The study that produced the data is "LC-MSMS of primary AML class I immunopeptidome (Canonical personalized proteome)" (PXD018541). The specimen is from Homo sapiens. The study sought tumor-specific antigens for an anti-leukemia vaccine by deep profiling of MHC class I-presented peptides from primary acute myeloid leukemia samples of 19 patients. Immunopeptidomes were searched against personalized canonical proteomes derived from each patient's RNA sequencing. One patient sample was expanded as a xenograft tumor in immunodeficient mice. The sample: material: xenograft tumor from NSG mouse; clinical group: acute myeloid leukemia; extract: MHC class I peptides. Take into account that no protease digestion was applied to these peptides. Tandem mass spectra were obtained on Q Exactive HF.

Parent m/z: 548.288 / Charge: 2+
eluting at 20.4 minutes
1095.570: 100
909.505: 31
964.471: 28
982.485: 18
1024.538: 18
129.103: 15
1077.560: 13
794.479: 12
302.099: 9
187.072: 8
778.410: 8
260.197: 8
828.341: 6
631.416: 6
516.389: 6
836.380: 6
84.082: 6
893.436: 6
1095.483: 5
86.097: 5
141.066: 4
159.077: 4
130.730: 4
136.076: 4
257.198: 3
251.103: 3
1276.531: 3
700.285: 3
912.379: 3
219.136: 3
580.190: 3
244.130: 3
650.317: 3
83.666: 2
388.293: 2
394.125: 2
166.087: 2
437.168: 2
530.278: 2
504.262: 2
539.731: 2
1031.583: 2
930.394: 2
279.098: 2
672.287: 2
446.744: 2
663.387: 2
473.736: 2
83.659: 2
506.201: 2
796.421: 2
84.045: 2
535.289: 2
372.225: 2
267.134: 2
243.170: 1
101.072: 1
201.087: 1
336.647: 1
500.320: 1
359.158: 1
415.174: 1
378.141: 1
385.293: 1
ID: ADDYDKKKL
Certainty: 99%
Mods: none
Elemental formula: C48H78N12O17
Theoretical neutral mass: 1094.5608 Da
Share of listed intensity explained: 66%
Bonds covered: 8 of 8
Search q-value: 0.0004
Neutral mass: 1094.561 Da
Order not fixed by the main ion series: none
Ion assignments: {"K-NH3 immonium": 84.082, "L/I immonium": 86.097, "Y immonium": 136.076, "a2": 159.077, "b2": 187.072, "y2-NH3": 243.170, "y2": 260.197, "b3": 302.099, "internal DKK": 372.225, "internal KKK": 385.293, "y3": 388.293, "internal DDY": 394.125, "y7-NH3(2+)": 446.744, "b8-H2O(2+)": 473.736, "internal DKKK": 500.320, "y8-NH3(2+)": 504.262, "y4": 516.389, "internal YDKK": 535.289, "b5": 580.190, "y5": 631.416, "y6": 794.479, "b7": 836.380, "y7": 909.505, "b8": 964.471, "y8": 1024.538, "parent": 1095.570}